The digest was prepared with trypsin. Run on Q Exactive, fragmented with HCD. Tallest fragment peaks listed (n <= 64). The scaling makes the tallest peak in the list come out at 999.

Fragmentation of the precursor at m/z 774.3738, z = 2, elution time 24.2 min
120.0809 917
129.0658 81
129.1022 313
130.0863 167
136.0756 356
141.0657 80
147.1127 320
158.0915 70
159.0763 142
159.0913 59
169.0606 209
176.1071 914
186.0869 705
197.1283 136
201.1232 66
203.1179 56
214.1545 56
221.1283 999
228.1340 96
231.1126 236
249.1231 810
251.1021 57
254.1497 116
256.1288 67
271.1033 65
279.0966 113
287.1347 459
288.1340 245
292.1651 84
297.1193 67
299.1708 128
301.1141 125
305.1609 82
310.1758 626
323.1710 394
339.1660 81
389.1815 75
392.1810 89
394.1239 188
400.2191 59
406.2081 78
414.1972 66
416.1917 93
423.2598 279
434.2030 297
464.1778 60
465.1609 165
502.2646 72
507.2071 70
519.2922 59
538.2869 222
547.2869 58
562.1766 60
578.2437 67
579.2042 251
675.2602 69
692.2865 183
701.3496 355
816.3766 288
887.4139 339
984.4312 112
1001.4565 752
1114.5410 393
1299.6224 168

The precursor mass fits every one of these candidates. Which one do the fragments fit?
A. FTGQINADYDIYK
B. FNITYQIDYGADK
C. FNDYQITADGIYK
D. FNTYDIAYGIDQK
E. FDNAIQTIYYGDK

Result: A, FTGQINADYDIYK. Per candidate, the matched b and y ions number 13 for A, 1 for B, 3 for C, 1 for D and 1 for E.

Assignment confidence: very high, 99%
Assigned peaks: 120.0809 -> imm(F); 129.1022 -> y1-H2O; 130.0863 -> y1-NH3; 136.0756 -> imm(Y); 141.0657 -> TG-H2O internal; 147.1127 -> y1; 158.0915 -> GQ-CO internal; 159.0763 -> TG internal; 186.0869 -> GQ internal; 221.1283 -> a2; 228.1340 -> IN internal; 231.1126 -> b2-H2O; 249.1231 -> b2; 251.1021 -> DY-CO internal; 279.0966 -> DY internal; 287.1347 -> TGQ internal; 288.1340 -> b3-H2O; 292.1651 -> y2-H2O; 299.1708 -> GQI internal; 301.1141 -> NAD internal; 310.1758 -> y2; 392.1810 -> YDI internal; 394.1239 -> DYD internal; 400.2191 -> TGQI internal; 406.2081 -> a4; 414.1972 -> INAD internal; 416.1917 -> b4-H2O; 423.2598 -> y3; 434.2030 -> b4; 464.1778 -> NADY internal; 465.1609 -> ADYD internal; 507.2071 -> DYDI internal; 519.2922 -> a5; 538.2869 -> y4; 547.2869 -> b5; 701.3496 -> y5; 816.3766 -> y6; 887.4139 -> y7; 984.4312 -> y8-NH3; 1001.4565 -> y8; 1114.5410 -> y9; 1299.6224 -> y11